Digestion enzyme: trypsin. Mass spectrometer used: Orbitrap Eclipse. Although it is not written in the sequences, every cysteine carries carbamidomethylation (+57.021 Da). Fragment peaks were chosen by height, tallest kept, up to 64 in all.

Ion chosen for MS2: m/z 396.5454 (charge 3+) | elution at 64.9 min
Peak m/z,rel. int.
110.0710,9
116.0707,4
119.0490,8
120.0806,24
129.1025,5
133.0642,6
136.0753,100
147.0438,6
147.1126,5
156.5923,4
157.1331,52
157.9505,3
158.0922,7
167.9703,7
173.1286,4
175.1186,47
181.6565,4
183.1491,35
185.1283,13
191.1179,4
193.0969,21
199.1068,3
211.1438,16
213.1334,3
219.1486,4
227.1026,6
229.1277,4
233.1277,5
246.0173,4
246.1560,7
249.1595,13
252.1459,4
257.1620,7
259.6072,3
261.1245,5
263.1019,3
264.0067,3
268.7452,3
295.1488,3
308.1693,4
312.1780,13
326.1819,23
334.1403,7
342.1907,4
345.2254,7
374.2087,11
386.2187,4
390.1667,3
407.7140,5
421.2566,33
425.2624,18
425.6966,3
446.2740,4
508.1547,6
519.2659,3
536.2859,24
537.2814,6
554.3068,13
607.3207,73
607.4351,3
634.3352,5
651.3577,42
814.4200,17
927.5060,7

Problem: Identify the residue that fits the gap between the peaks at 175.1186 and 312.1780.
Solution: The two peaks differ by 137.0594; this matches histidine (H), residue mass 137.0589.

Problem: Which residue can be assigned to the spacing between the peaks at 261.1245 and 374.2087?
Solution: The spacing comes out at 113.0842. That corresponds to leucine or isoleucine (L/I), residue mass 113.0841.

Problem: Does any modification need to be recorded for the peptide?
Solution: None.

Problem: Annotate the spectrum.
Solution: {"110.0710": "Imm-H", "136.0753": "Imm-Y", "156.5923": "y2²⁺", "158.0922": "y1-NH3", "175.1186": "y1", "183.1491": "PL-CO internal", "199.1068": "PE-CO internal", "211.1438": "PL internal", "213.1334": "y3²⁺", "227.1026": "PE internal", "233.1277": "a2", "261.1245": "b2", "295.1488": "y2-NH3", "312.1780": "y2", "326.1819": "y5²⁺", "342.1907": "y8³⁺", "374.2087": "b3", "390.1667": "YPE internal", "407.7140": "y6²⁺", "425.2624": "y3", "519.2659": "b4-H2O", "536.2859": "y4-H2O", "554.3068": "y4", "651.3577": "y5", "814.4200": "y6", "927.5060": "y7"}

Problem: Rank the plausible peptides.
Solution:
1. YPLYPELHR	99%